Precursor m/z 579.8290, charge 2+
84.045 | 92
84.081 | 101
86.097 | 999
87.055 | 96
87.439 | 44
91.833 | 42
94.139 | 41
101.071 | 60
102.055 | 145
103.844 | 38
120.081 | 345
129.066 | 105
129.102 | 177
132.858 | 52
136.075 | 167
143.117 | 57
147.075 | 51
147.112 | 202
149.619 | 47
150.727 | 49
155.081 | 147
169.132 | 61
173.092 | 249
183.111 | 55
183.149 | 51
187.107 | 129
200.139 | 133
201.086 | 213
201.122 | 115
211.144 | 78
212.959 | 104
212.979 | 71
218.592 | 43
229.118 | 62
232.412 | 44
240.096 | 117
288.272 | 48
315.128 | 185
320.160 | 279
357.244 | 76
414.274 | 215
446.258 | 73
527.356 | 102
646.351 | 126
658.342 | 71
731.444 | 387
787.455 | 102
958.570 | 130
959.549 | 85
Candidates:
1) AENLGFLGPLK (confidence 99%)
Modifications: none
Theoretical neutral mass: 1157.6445 Da
Matched intensity: 62%
Bond coverage: 7 of 10
Precursor neutral mass: 1157.643 Da
Cleavage: one end was not made by the enzyme
Assigned peaks:
84.045 | 92 (E-H2O immonium)
84.081 | 101 (K-NH3 immonium)
86.097 | 999 (L/I immonium)
87.055 | 96 (N immonium)
87.439 | 44 (n/a)
91.833 | 42 (n/a)
94.139 | 41 (n/a)
101.071 | 60 (n/a)
102.055 | 145 (E immonium)
103.844 | 38 (n/a)
120.081 | 345 (F immonium)
129.066 | 105 (n/a)
129.102 | 177 (y1-H2O)
132.858 | 52 (n/a)
136.075 | 167 (n/a)
143.117 | 57 (n/a)
147.075 | 51 (n/a)
147.112 | 202 (y1)
149.619 | 47 (n/a)
150.727 | 49 (n/a)
155.081 | 147 (GP internal)
169.132 | 61 (n/a)
173.092 | 249 (a2)
183.111 | 55 (n/a)
183.149 | 51 (PL-CO internal)
187.107 | 129 (n/a)
200.139 | 133 (n/a)
201.086 | 213 (b2)
201.122 | 115 (n/a)
211.144 | 78 (PL internal)
212.959 | 104 (n/a)
212.979 | 71 (n/a)
218.592 | 43 (n/a)
229.118 | 62 (n/a)
232.412 | 44 (n/a)
240.096 | 117 (n/a)
288.272 | 48 (n/a)
315.128 | 185 (b3)
320.160 | 279 (n/a)
357.244 | 76 (y3)
414.274 | 215 (y4)
446.258 | 73 (n/a)
527.356 | 102 (y5)
646.351 | 126 (n/a)
658.342 | 71 (n/a)
731.444 | 387 (y7)
787.455 | 102 (n/a)
958.570 | 130 (y9)
959.549 | 85 (n/a)

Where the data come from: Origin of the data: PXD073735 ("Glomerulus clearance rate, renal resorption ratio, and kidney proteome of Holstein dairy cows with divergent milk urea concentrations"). Species: Bos taurus. Experimental condition: strain: German Holstein; material: kidney cortex and medulla; medium: total mixed ration, 15% crude protein. Digestion: trypsin. Recorded on Q Exactive HF.